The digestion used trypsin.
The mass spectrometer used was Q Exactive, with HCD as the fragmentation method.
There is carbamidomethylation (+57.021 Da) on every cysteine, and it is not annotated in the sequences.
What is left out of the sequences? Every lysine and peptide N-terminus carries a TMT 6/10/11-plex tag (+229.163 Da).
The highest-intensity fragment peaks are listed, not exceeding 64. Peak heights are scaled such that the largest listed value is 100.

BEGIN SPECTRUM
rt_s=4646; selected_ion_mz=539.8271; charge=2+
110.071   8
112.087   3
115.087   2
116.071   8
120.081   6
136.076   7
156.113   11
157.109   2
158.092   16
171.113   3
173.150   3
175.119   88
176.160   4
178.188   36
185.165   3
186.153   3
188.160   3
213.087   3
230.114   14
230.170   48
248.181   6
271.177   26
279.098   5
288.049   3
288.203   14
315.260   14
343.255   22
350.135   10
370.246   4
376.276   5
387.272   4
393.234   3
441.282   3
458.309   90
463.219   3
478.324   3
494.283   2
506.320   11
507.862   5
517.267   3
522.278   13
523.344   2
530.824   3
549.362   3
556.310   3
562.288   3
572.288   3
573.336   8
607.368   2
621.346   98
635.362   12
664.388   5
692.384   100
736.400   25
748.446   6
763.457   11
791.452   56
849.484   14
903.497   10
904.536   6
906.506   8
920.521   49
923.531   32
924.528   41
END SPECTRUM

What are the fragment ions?
112.087 [R-17 immonium] | 136.076 [Y immonium] | 157.109 [y1-18] | 158.092 [y1-17] | 171.113 [int(AV)] | 175.119 [y1] | 230.170 [tag ion] | 271.177 [y2-17] | 279.098 [int(YD)] | 288.203 [y2] | 315.260 [a1] | 343.255 [b1] | 350.135 [int(YDA)] | 370.246 [y3-17] | 387.272 [y3] | 441.282 [y4-17] | 458.309 [y4] | 478.324 [a2] | 506.320 [b2] | 530.824 [prec-18^2] | 556.310 [y5-17] | 573.336 [y5] | 621.346 [b3] | 664.388 [a4] | 692.384 [b4] | 736.400 [y6] | 763.457 [a5] | 791.452 [b5] | 904.536 [b6]

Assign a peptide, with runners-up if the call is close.
LYDAVLR, 99%

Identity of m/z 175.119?
The signal at m/z 175.119 is annotated y1: the last residue (R), charge 1+.

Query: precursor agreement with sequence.
The calculated m/z is 539.8265, so the error is +1.0 ppm.

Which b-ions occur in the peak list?
b1, b2, b3, b4, b5 and b6.

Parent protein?
ATP-dependent (S)-NAD(P)H-hydrate dehydratase (NAXD, Q8IW45), residues 213 to 219.